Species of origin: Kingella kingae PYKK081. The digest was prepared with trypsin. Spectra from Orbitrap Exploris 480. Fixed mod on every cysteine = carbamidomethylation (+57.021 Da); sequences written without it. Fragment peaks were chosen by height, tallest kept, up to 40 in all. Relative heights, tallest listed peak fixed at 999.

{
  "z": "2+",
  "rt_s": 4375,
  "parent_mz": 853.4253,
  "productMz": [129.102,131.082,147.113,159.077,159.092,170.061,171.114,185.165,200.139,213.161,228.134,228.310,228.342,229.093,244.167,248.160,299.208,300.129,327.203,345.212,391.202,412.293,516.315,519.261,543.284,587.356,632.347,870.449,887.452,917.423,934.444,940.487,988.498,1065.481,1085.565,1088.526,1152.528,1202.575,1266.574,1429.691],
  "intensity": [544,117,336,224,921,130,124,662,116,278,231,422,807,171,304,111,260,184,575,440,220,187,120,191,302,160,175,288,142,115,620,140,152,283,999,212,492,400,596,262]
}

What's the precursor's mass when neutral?
(m/z − 1.00728) × 2 = 1704.836 Da.

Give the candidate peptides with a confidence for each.
1. IVGGINSMGNMIQM(ox)PK (prob. 99%)

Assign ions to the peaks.
y1-H2O 129.102, y1 147.113, a2 185.165, b2 213.161, GGI internal 228.134, y2 244.167, a4 299.208, b4 327.203, y3 391.202, y4 519.261, y5 632.347, y8-CH4SO 870.449, y8-NH3 917.423, y8 934.444, y9 1065.481, y10-CH4SO 1088.526, y10 1152.528, y11-CH4SO 1202.575, y11 1266.574, y14-CH4SO 1429.691

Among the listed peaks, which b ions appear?
b2 and b4.

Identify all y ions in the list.
y1, y2, y3, y4, y5, y8, y9, y10 and y11.